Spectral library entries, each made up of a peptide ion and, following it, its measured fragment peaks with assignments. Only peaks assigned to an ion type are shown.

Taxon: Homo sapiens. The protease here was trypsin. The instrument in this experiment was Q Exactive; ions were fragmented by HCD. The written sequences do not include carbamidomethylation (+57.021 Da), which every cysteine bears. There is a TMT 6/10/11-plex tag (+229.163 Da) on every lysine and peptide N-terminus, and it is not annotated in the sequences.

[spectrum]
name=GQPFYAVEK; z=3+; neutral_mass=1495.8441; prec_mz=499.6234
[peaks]
[102.056,3%] "imm. E"
[120.081,4%] "imm. F"
[136.076,48%] "imm. Y"
[230.171,29%] "cleaved tag"
[259.194,3%] "a_1"
[287.192,4%] "b_1"
[376.276,37%] "y_1"
[387.257,10%] "a_2"
[415.251,100%] "b_2"
[487.309,5%] "y_2-H2O"
[505.319,46%] "y_2"
[512.305,4%] "b_3"
[604.384,21%] "y_3"
[631.377,17%] "a_4"
[659.372,34%] "b_4"
[675.427,18%] "y_4"
[822.430,12%] "b_5"
[838.497,9%] "y_5"
[893.475,4%] "b_6"
Confidence in the match: confident

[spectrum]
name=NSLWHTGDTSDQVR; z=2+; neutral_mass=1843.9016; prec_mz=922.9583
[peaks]
[175.119,39%] "y_1"
[230.171,100%] "cleaved tag"
[344.213,36%] "b_1"
[402.247,62%] "y_3"
[431.246,53%] "b_2"
[516.334,22%] "a_3"
[544.329,59%] "b_3"
[702.414,16%] "a_4"
[705.355,70%] "y_6"
[722.334,13%] "b_11(2+)"
[730.411,43%] "b_4"
[867.468,22%] "b_5"
[877.401,19%] "y_8"
[913.951,14%] "p-H2O(2+)"
[914.453,35%] "p-NH3(2+)"
[978.448,41%] "y_9"
[1115.509,43%] "y_10"
[1140.570,19%] "b_8"
[1301.594,25%] "y_11"
Confidence in the match: confident